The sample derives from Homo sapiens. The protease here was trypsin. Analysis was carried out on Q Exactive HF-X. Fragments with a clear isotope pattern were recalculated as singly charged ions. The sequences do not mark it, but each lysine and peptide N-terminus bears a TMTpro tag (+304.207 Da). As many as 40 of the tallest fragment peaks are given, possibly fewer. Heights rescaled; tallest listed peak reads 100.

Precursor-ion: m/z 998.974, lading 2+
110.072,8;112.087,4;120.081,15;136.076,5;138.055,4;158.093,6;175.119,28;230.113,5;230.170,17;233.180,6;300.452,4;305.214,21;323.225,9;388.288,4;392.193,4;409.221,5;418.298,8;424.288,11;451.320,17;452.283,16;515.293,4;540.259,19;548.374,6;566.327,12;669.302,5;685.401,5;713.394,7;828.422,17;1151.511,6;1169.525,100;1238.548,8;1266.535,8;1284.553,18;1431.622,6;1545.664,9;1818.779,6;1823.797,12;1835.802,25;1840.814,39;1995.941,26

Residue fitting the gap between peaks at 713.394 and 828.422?
For a gap of 115.028, the match is asparagine (N) with deamidation, with residue mass 115.027.

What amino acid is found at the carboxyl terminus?
That is arginine (R).

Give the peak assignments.
112.09: imm R-NH3; 120.08: imm F; 158.09: y(1)-NH3+; 175.12: y(1)+; 230.11: internal TQ; 305.21: intact tag; 392.19: y(3)-NH3+; 409.22: y(3)+; 424.29: a(1)+; 452.28: b(1)+; 540.26: y(4)+; 566.33: b(2)+; 669.30: y(5)+; 685.40: a(3)+; 713.39: b(3)+; 828.42: b(4)+; 1151.51: y(10)-H2O+; 1169.53: y(10)+; 1266.54: y(11)-H2O+; 1284.55: y(11)+; 1431.62: y(12)+; 1545.66: y(13)+

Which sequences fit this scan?
FNFN[+0.9840]GDTQVEMSFR - secure

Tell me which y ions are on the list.
y1, y3, y4, y5, y10, y11, y12 and y13.